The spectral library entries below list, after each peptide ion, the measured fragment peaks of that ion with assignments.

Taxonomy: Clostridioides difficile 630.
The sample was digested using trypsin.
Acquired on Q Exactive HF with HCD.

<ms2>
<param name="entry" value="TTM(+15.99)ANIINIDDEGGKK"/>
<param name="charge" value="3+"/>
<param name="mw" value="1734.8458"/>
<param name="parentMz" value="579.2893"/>
<mz>110.072 120.081 129.103 130.087 136.076 143.118 147.113 157.097 171.113 173.128 175.108 175.122 200.140 203.102 219.079 228.135 255.145 333.125 357.068 363.223 389.250 412.757 446.209 472.290 518.293 535.219 562.214 577.256 612.283 613.276 631.274 633.319 648.305 672.404 748.350 842.505 861.429 958.449 975.474 1088.557</mz>
<relInt>28 19 53 42 22 15 20 18 15 15 21 9 34 23 18 17 38 12 14 12 20 11 15 23 19 22 17 14 15 8 13 32 33 26 64 17 34 18 100 28</relInt>
<label>"" "" "y1-H2O" "y1-NH3" "" "" "y1" "" "" "" "a2" "" "int. NI-CO" "b2" "int. M(+15.99)A" "int. NI" "" "int. M(+15.99)AN" "" "" "y4" "" "int. M(+15.99)ANI" "" "y5" "b5" "" "" "" "" "b6-NH3" "y6" "b6" "" "y7" "" "y8" "y9-NH3" "y9" "y10"</label>
</ms2>
Probability correct: 0.99

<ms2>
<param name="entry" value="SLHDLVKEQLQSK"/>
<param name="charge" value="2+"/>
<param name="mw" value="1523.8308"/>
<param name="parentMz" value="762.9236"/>
<mz>110.072 129.103 130.086 136.076 147.113 173.128 210.131 234.145 244.166 253.093 305.971 320.173 338.183 344.193 345.178 362.203 366.177 424.219 453.209 475.291 566.298 594.339 603.351 647.354 653.864 662.865 665.361 698.461 732.390 860.487 904.494 922.493 959.564 1050.566 1072.638 1100.567 1101.575 1163.642 1187.669 1291.699</mz>
<relInt>100 59 13 32 32 40 34 48 10 54 9 29 63 14 22 12 24 10 83 11 62 9 10 10 21 98 55 22 24 77 10 10 53 12 30 26 27 11 66 11</relInt>
<label>"imm H" "y1-H2O" "y1-NH3" "" "y1" "a2" "" "y2" "" "int. HD" "" "b3-H2O" "b3" "y3-H2O" "y3-NH3" "y3" "int. LHD" "" "b4" "y4" "b5" "y10²⁺" "y5" "b6-H2O" "y11-H2O²⁺" "y11²⁺" "b6" "" "y6" "y7" "b8-H2O" "b8" "y8" "b9" "y9" "" "" "b10" "y10" "b11"</label>
</ms2>
Probability correct: 0.99

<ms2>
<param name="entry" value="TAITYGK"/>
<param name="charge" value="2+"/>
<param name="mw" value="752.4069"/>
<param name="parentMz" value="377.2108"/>
<mz>101.072 104.054 114.103 119.049 127.087 129.103 130.086 136.076 145.097 147.113 153.102 157.098 157.134 173.092 175.119 186.124 187.144 192.102 204.135 205.101 210.676 215.139 237.124 247.108 258.157 265.118 268.165 274.630 286.177 322.141 367.198 430.204 468.246 531.251 541.238 563.318 581.330 610.296 628.305 652.368</mz>
<relInt>16 7 7 9 4 19 8 61 100 13 7 10 8 34 6 10 4 6 46 5 4 6 15 11 7 9 4 4 4 4 42 16 45 5 6 4 43 6 5 13</relInt>
<label>"" "" "" "" "" "y1-H2O" "y1-NH3" "imm Y" "a2" "y1" "" "" "" "b2" "" "y2-H2O" "int. IT-CO" "" "y2" "" "" "int. IT" "int. TY-CO" "int. TY-H2O" "" "int. TY" "b3-H2O" "" "b3" "int. TYG" "y3" "" "y4" "" "" "y5-H2O" "y5" "" "" "y6"</label>
</ms2>
Probability correct: 0.99

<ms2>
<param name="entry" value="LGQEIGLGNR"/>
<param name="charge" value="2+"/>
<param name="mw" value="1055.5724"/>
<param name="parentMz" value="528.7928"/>
<mz>101.071 120.081 129.102 130.086 136.076 143.118 147.113 169.061 171.113 175.119 181.097 186.088 188.139 254.150 258.109 298.103 299.171 315.130 318.148 346.183 358.211 383.194 411.188 428.213 434.736 459.268 485.251 496.273 516.289 620.326 629.373 733.414 737.384 738.387 740.407 758.415 869.454 886.475 926.469 943.495</mz>
<relInt>28 12 19 8 25 9 8 5 15 20 9 12 7 5 11 6 17 15 6 28 8 7 9 17 17 11 12 7 100 8 65 7 6 13 8 54 6 8 9 36</relInt>
<label>"imm Q" "" "" "" "" "a2" "" "" "b2" "y1" "" "int. GQ" "" "" "int. QE" "" "b3" "int. GQE" "" "y3" "" "" "b4-NH3" "b4" "y8-H2O²⁺" "y4" "" "" "y5" "" "y6" "" "" "" "y7-H2O" "y7" "y8-NH3" "y8" "y9-NH3" "y9"</label>
</ms2>
Probability correct: 0.99

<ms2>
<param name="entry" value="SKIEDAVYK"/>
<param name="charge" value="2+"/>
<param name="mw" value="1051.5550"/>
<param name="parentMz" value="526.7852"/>
<mz>110.072 120.081 127.123 129.103 129.114 130.087 133.043 136.076 147.113 155.082 155.118 162.022 171.112 173.092 175.119 179.049 183.077 187.144 198.123 201.087 212.311 216.135 270.181 310.176 311.174 311.208 316.114 326.117 329.218 338.181 358.163 415.181 429.198 480.281 483.266 595.310 724.353 799.306 837.436 938.464</mz>
<relInt>4 27 4 100 2 9 5 16 15 2 5 6 5 5 3 34 2 5 5 9 5 22 3 21 2 5 5 20 8 13 3 7 10 9 5 6 20 6 40 2</relInt>
<label>"" "" "" "y1-H2O" "" "y1-NH3" "" "imm Y" "y1" "" "" "" "" "" "" "" "" "" "b2-H2O" "" "" "b2" "" "y2" "" "b3-H2O" "int. EDA" "" "b3" "" "int. IED" "int. EDAV" "int. IEDA" "y4" "y8²⁺" "y5" "y6" "" "y7" ""</label>
</ms2>
Probability correct: 0.99

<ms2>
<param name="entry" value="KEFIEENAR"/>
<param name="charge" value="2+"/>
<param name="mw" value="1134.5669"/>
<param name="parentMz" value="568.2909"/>
<mz>120.081 129.103 133.061 136.076 147.113 158.092 175.119 210.417 213.124 222.124 227.066 232.141 233.165 240.135 241.117 244.093 258.145 343.173 360.201 387.202 405.212 432.255 489.242 515.290 559.780 579.291 586.336 618.284 650.329 657.367 714.390 731.370 778.390 829.419 878.438 893.417 956.482 989.472 1007.481 1017.464</mz>
<relInt>7 90 24 5 5 5 15 5 6 5 8 7 5 23 9 13 10 5 10 6 7 8 16 5 5 7 15 44 15 5 17 35 13 25 100 22 7 8 62 5</relInt>
<label>"imm F" "" "" "" "" "y1-NH3" "y1" "" "" "" "" "" "" "b2-H2O" "b2-NH3" "int. EN" "b2" "y3-NH3" "y3" "b3-H2O" "b3" "" "y4" "" "precursor-NH3²⁺" "" "" "y5" "" "" "" "y6" "" "" "y7" "" "" "y8-H2O" "y8" ""</label>
</ms2>
Probability correct: 0.99